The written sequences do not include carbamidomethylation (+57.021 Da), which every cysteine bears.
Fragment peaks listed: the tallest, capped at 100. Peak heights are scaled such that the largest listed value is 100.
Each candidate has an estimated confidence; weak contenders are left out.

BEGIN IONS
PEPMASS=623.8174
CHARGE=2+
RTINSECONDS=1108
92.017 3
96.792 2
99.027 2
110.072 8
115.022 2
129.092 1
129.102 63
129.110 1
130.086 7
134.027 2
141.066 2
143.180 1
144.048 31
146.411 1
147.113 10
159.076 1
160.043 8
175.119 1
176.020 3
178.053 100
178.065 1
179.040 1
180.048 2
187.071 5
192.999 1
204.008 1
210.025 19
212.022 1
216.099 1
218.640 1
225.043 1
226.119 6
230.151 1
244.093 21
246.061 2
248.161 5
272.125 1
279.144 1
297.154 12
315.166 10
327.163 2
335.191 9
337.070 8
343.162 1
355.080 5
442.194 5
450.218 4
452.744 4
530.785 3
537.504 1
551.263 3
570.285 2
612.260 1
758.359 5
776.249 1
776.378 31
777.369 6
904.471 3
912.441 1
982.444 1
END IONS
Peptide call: ADGVKPQTN[Deamidated]STK
Probability correct: 99%
Molecular formula: C51H87N15O21; Mass error: +0.1 ppm; Intensity explained: 45%; Cleavages seen: 9 of 11; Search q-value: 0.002
Assignments:
y1-H2O: 129.10
y7: 776.38
b3: 244.09
y1: 147.11
a4: 315.17
y3: 335.19
y1-NH3: 130.09
b2: 187.07
y7-H2O: 758.36
internal PQTN[Deamidated]: 442.19
y2: 248.16
y4: 450.22
y8^2: 452.74
y10^2: 530.79
y5: 551.26
y8: 904.47
internal PQT: 327.16
b9: 912.44
y2-H2O: 230.15
a2: 159.08
b10-NH3: 982.44
b4: 343.16
internal DGV: 272.13
a3: 216.10

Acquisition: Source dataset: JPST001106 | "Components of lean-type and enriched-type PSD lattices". The study purifies postsynaptic density lattices from rat forebrain synaptic plasma membranes using different octylglucoside detergent concentrations, giving enriched-type and lean-type preparations. Shotgun proteomics of detergent-soluble and insoluble fractions identifies a minimum essential cytoskeleton, tubulin-based, and associated non-essential proteins. Conditions of this sample: organism: Rattus norvegicus. Proteolysis: trypsin. How were the spectra acquired? On Q Exactive, using HCD.